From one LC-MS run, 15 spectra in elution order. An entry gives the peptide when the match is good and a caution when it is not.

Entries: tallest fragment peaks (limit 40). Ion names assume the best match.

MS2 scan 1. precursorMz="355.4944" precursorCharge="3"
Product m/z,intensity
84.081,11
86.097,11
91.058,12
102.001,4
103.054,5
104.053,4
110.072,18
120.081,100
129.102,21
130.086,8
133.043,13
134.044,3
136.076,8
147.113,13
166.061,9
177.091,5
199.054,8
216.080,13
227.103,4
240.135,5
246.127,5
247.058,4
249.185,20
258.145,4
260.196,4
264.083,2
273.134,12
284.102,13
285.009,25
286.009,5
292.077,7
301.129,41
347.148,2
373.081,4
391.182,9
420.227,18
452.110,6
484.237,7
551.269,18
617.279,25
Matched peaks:
m/z 134.044: y1 +D
m/z 391.182: y3 +KE
m/z 617.279: y5 +PE
m/z 273.134: b4++
m/z 484.237: internal PEKE
m/z 84.081: imm(K-NH3)
m/z 110.072: imm(H)
m/z 120.081: imm(F)
m/z 136.076: imm(Y)
Match: FYHPEKED, probability 45%

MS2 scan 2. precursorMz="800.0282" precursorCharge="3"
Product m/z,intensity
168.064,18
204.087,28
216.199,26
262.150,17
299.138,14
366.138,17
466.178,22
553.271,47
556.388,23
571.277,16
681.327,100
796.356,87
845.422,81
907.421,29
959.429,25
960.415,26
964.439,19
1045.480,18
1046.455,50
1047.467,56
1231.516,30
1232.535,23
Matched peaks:
m/z 553.271: y4
m/z 796.356: y6 +N[Deamidated]Q
m/z 959.429: y7 +Y
m/z 1046.455: y8 +S
m/z 1231.516: y10 +GQ
m/z 681.327: b7
m/z 907.421: b9 +PE
m/z 964.439: b10 +G
m/z 1047.467: b11-H2O
Match: RPGGEPSPEGTTGQSYN[Deamidated]QYSQR at M+1, probability 80% / RPGGEPSPEGTTGQ[Deamidated]SYNQ[Deamidated]YSQR, probability 5%

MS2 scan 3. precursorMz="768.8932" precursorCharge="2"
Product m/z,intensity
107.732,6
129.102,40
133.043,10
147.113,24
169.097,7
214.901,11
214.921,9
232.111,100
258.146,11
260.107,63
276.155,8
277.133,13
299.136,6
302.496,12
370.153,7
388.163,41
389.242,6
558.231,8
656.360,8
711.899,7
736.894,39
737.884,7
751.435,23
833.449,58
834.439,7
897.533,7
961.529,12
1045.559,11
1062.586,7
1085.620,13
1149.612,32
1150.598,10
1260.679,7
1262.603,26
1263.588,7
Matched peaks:
m/z 147.113: y1 +K
m/z 276.155: y2 +Q[Deamidated]
m/z 389.242: y3 +I
m/z 833.449: y7
m/z 961.529: y8 +K
m/z 1062.586: y9 +T
m/z 1149.612: y10 +S
m/z 260.107: b2 +C[Carbamidomethyl]V
m/z 388.163: b3 +Q
m/z 129.102: y1-H2O
m/z 258.146: y2-H2O
m/z 1045.559: y9-NH3
m/z 1085.620: y10-CH4SO
m/z 370.153: b3-H2O
m/z 558.231: b5-H2O
m/z 133.043: a1
m/z 232.111: a2
m/z 736.894: precursor-CH4SO++
Match: C[Carbamidomethyl]VQSTKPSLM[Oxidation]IQ[Deamidated]K, probability 95%
Formula: C64H113N17O22S2 | Matched intensity: 74%

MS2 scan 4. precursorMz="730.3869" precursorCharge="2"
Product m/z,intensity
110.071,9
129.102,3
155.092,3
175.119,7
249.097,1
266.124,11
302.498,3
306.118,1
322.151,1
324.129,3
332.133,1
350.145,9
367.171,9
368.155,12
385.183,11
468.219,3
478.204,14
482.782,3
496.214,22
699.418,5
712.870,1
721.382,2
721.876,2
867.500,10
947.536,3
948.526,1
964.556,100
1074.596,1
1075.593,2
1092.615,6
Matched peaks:
m/z 175.119: y1 +R
m/z 699.418: y6
m/z 867.500: y8 +PA
m/z 964.556: y9 +P
m/z 482.782: y9++
m/z 1092.615: y10 +Q
m/z 368.155: b3 +Q[Deamidated]TH
m/z 496.214: b4 +Q
m/z 947.536: y9-NH3
m/z 1074.596: y10-H2O
m/z 1075.593: y10-NH3
m/z 350.145: b3-H2O
m/z 478.204: b4-H2O
m/z 468.219: a4
m/z 721.382: precursor-H2O++
m/z 721.876: precursor-NH3++
m/z 266.124: internal HQ
m/z 367.171: internal THQ
m/z 110.071: imm(H)
Match: Q[Deamidated]THQPPAPNSLIR, probability 90%
Formula: C63H102N20O20 | Matched intensity: 88%

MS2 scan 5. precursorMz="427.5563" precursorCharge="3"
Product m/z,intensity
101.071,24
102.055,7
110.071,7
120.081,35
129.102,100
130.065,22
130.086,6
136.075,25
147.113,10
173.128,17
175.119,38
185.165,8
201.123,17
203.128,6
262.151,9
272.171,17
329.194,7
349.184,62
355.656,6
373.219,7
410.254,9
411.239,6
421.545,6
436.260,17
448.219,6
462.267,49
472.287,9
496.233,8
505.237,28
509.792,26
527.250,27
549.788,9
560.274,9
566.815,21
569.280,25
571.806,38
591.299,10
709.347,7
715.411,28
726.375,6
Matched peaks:
m/z 175.119: y1 +R
m/z 272.171: y2 +P
m/z 373.219: y3 +T
m/z 472.287: y4 +V
m/z 527.250: y9++
m/z 591.299: y10++ +K
m/z 355.656: b6++
m/z 102.055: imm(E)
Match: VKDISEVVTPR and a calcium ion in place of two protons (+37.947 Da), position not fixed by the fragments, probability 90% / M[Oxidation]NFRPGVLSSR at M+1, probability 5%
Different peptides fit this precursor.

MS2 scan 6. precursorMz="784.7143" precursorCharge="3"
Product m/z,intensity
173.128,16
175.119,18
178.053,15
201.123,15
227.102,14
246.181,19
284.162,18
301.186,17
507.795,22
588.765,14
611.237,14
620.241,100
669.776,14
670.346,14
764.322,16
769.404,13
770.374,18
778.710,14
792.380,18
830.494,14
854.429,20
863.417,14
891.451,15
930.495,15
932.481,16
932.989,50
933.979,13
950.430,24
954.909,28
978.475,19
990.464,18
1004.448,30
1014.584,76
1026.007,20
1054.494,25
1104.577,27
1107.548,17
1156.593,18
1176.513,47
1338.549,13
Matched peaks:
m/z 246.181: y2 +VK
m/z 173.128: y3++ +V
m/z 830.494: y8
m/z 1014.584: y10 +PS
m/z 507.795: y10++
m/z 1026.007: y20++
m/z 201.123: b2 +VT
m/z 620.241: b12++
m/z 1338.549: b13 +V
m/z 669.776: b13++
m/z 954.909: b19++
m/z 1004.448: b20++ +V
m/z 284.162: b3-H2O
m/z 611.237: b12-H2O++
m/z 778.710: precursor-H2O+++
Match: VTTVASHTSDSDVPSGVTEVVVK with a potassium ion in place of a proton (+37.956 Da) (unlocalised), probability 40%

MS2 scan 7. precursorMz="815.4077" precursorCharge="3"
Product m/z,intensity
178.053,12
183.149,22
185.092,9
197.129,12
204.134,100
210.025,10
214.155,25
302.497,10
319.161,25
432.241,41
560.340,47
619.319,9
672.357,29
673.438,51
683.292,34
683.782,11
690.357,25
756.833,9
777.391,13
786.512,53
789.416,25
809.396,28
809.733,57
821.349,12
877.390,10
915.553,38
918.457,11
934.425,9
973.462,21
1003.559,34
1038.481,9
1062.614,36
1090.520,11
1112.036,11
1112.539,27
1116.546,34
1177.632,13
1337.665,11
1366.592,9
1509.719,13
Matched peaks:
m/z 204.134: y2 +GK
m/z 319.161: y3 +D
m/z 432.241: y4 +L
m/z 560.340: y5 +K
m/z 786.512: y7 +LL
m/z 915.553: y8 +Q[Deamidated]
m/z 1062.614: y9 +F
m/z 1177.632: y10 +D
m/z 1337.665: y11 +C[Carbamidomethyl]
m/z 1509.719: y13 +GD
m/z 973.462: y17++
m/z 619.319: b5-NH3
m/z 690.357: b6-NH3
m/z 789.416: b7-NH3
m/z 918.457: b8-NH3
m/z 1090.520: b10-NH3
m/z 683.292: b12-NH3++
m/z 756.833: b13-NH3++
m/z 821.349: b14-NH3++
m/z 877.390: b15-H2O++
m/z 934.425: b16-NH3++
m/z 1112.036: b19-H2O++
m/z 1112.539: b19-NH3++
m/z 214.155: a2
m/z 809.396: precursor-H2O+++
m/z 809.733: precursor-NH3+++
Match: QLKEHAVEGDC[Carbamidomethyl]DFQ[Deamidated]LLKLDGK, probability 98%
Formula: C106H170N28O36S | Matched intensity: 73%

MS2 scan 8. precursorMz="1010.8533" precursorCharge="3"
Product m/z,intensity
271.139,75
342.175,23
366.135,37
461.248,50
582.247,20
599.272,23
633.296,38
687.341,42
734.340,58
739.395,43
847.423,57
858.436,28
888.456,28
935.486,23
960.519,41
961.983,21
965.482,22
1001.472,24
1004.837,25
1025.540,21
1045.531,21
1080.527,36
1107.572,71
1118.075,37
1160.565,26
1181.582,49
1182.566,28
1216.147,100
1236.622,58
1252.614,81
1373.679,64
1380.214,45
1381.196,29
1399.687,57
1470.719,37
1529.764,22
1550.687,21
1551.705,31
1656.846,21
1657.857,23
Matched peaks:
m/z 461.248: y4
m/z 633.296: y6 +GD
m/z 734.340: y7 +T
m/z 847.423: y8 +L
m/z 960.519: y9 +L
m/z 1107.572: y10 +F
m/z 1236.622: y11 +Q[Deamidated]
m/z 1373.679: y12 +H
m/z 687.341: y12++
m/z 935.486: y17++
m/z 1118.075: y20++ +HLD
m/z 1216.147: y22++ +PV
m/z 1380.214: y25++ +AQE
m/z 271.139: b3 +NGV
m/z 342.175: b4 +A
m/z 599.272: b6 +QE
m/z 1045.531: b10
m/z 1160.565: b11 +D
m/z 1656.846: b16
m/z 961.983: b18++ +HQ[Deamidated]
m/z 1399.687: b26++
m/z 582.247: b6-NH3
m/z 888.456: b17-H2O++
m/z 1004.837: precursor-NH3+++
m/z 1657.857: b16 isotope
Match: NGVAQEPVHLDSPAIKHQ[Deamidated]FLLTGDTQGR at M+1, probability 90%
Formula: C132H209N39O43 | Matched intensity: 67%

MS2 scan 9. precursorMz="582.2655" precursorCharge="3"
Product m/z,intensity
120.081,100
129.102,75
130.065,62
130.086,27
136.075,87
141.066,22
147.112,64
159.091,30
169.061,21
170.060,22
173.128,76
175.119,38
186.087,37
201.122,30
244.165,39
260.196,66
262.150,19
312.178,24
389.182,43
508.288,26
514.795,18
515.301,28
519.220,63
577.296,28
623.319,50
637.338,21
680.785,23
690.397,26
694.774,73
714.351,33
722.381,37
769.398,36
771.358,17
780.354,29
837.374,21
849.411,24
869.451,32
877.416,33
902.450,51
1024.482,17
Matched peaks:
m/z 147.112: y1 +K
m/z 244.165: y2 +P
m/z 780.354: y13++
m/z 837.374: y14++ +N
m/z 186.087: b2 +AN
m/z 129.102: y1-H2O
m/z 130.086: y1-NH3
m/z 169.061: b2-NH3
m/z 120.081: imm(F)
Match: ANTVQEATFQMELPK plus a calcium ion in place of two protons (+37.947 Da), site not determined, probability 40%

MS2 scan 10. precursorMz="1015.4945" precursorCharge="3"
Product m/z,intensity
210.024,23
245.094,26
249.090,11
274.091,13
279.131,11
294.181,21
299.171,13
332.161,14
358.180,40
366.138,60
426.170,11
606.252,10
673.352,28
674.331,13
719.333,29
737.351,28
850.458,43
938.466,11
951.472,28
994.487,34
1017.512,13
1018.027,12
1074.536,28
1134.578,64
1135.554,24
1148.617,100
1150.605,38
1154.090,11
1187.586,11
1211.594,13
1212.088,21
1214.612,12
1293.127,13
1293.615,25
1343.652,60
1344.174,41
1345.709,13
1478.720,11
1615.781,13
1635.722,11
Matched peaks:
m/z 674.331: y6
m/z 1134.578: y10
m/z 1478.720: y13 +TDK
m/z 1615.781: y14 +H
m/z 938.466: y16++ +FI
m/z 1154.090: y20++
m/z 1211.594: y21++ +D
m/z 1293.127: y22++ +Y
m/z 1343.652: y23++ +T
m/z 245.094: b2 +M[Oxidation]P
m/z 358.180: b3 +I
m/z 294.181: b3-CH4SO
m/z 1212.088: y21++ isotope
Match: M[Oxidation]PITYDNGFLFIHTDKPVYTPDQ[Deamidated]SVK at M+1, probability 80%

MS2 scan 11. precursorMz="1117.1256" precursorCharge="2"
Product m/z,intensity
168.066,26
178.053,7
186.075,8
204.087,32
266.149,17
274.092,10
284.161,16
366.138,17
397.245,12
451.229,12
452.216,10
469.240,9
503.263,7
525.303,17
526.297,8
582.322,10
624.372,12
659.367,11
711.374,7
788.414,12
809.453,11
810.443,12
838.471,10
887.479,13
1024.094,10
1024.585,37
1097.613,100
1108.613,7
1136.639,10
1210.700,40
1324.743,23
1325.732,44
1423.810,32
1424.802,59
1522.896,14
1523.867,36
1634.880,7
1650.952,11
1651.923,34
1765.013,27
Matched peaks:
m/z 503.263: y4
m/z 659.367: y5 +R
m/z 788.414: y6 +E
m/z 887.479: y7 +V
m/z 1097.613: y9 +PI
m/z 1210.700: y10 +L
m/z 1325.732: y11 +N[Deamidated]
m/z 1424.802: y12 +V
m/z 1523.867: y13 +V
m/z 1651.923: y14 +Q
m/z 1765.013: y15 +L
m/z 1024.585: y18++ +PSV
m/z 469.240: b5
m/z 582.322: b6 +L
m/z 809.453: b8 +QV
m/z 1136.639: b11 +VN[Deamidated]L
m/z 1634.880: y14-NH3
m/z 451.229: b5-H2O
m/z 452.216: b5-NH3
m/z 1108.613: precursor-NH3++
m/z 266.149: internal PSV-H2O
m/z 284.161: internal PSV
m/z 397.245: internal PSVL
m/z 525.303: internal PSVLQ
m/z 624.372: internal PSVLQV
Match: GQPSVLQVVN[Deamidated]LPIVERPVC[Carbamidomethyl]K, probability 75% / GQPSVLQ[Deamidated]VVNLPIVERPVC[Carbamidomethyl]K, probability 25%
Same sequence; the site is what is uncertain.

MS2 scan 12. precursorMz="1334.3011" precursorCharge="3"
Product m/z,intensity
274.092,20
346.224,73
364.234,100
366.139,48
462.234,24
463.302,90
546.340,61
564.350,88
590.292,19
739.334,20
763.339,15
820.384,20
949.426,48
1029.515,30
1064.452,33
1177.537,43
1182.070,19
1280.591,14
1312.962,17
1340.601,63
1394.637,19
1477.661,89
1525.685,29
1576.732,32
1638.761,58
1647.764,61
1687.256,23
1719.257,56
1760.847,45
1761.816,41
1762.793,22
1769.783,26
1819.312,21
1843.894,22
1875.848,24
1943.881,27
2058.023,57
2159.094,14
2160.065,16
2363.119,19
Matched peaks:
m/z 462.234: y3 +WEK
m/z 590.292: y4 +Q
m/z 820.384: y6 +TE
m/z 949.426: y7 +E
m/z 1064.452: y8 +D
m/z 1177.537: y9 +L
m/z 1340.601: y10 +Y
m/z 1477.661: y11 +H
m/z 739.334: y11++
m/z 1576.732: y12 +V
m/z 1647.764: y13 +A
m/z 1760.847: y14 +I
m/z 2058.023: y17 +PTV
m/z 1029.515: y17++
m/z 2363.119: y20 +GM[Oxidation]T
m/z 1182.070: y20++
m/z 1719.257: y30++
m/z 1769.783: y31++ +T
m/z 1819.312: y32++ +V
m/z 364.234: b3 +HLI
m/z 463.302: b4 +V
m/z 564.350: b5 +T
m/z 1280.591: b12
m/z 1394.637: b13 +N
m/z 1525.685: b14 +M
m/z 763.339: b14++
m/z 1638.761: b15 +I
m/z 1943.881: b18 +GM[Oxidation]T
m/z 346.224: b3-H2O
m/z 546.340: b5-H2O
m/z 1761.816: b32-NH3++
m/z 1312.962: precursor-CH4SO+++
Match: HLIVTPSGC[Carbamidomethyl]GEQ[Deamidated]NMIGM[Oxidation]TPTVIAVHYLDETEQWEK, probability 90%
Formula: C174H270N44O58S3 | Matched intensity: 88%

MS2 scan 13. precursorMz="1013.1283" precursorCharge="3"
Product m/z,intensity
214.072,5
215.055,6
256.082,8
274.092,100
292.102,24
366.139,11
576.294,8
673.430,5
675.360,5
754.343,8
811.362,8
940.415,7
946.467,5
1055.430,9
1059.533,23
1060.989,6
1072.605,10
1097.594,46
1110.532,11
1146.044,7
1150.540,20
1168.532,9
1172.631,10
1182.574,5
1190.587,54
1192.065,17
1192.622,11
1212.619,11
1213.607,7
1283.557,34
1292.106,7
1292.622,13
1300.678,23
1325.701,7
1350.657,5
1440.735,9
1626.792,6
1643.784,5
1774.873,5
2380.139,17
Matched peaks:
m/z 1168.532: y20++
m/z 1283.557: y22++ +ET
m/z 1150.540: b20-NH3++
Match: GALDLETC[Carbamidomethyl]EKQDIM[Oxidation]PEVDKQSGSPESR at M+2, probability 40%

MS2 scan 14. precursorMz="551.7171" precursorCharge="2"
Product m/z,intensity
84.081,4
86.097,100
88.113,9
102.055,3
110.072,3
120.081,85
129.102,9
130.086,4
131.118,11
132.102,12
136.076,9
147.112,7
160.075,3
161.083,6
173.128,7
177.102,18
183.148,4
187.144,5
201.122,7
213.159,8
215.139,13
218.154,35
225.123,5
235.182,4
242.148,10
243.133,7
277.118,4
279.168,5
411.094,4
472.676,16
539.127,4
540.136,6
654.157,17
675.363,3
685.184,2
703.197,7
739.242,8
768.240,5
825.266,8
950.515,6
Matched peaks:
m/z 132.102: y1 +L
m/z 279.168: y2 +F
m/z 242.148: b2 +LQ
m/z 539.127: b4 +DE[Cation:Fe]
m/z 654.157: b5 +D
m/z 225.123: b2-NH3
m/z 86.097: imm(L/I)
m/z 120.081: imm(F)
Match: LQDEDLGFL with an iron(III) ion in place of three protons (+52.911 Da); the site is not settled, probability 75%

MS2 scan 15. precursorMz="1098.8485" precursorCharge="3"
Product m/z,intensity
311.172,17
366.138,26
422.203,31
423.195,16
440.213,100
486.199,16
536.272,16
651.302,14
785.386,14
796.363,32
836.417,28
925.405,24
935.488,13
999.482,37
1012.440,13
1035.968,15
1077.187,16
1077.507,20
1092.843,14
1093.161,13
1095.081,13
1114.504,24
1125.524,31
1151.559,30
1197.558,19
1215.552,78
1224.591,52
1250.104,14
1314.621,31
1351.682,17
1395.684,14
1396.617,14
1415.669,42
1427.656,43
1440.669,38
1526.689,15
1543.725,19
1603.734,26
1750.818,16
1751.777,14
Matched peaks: -
Match: unassigned

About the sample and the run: The biological material was derived from Homo sapiens. Plasma proteomics of biologic-naive axial spondyloarthritis patients before and during treatment with the TNF inhibitor adalimumab, sampled at baseline, day 3-5, week 2 and week 14. Patients were classified as responders or non-responders by ASAS20 at week 14 to find markers of treatment effect and response. Experimental condition: material: depleted plasma; treatment: adalimumab; clinical group: axial spondyloarthritis, non-responder. Enzyme: trypsin. Instrument | Q Exactive HF.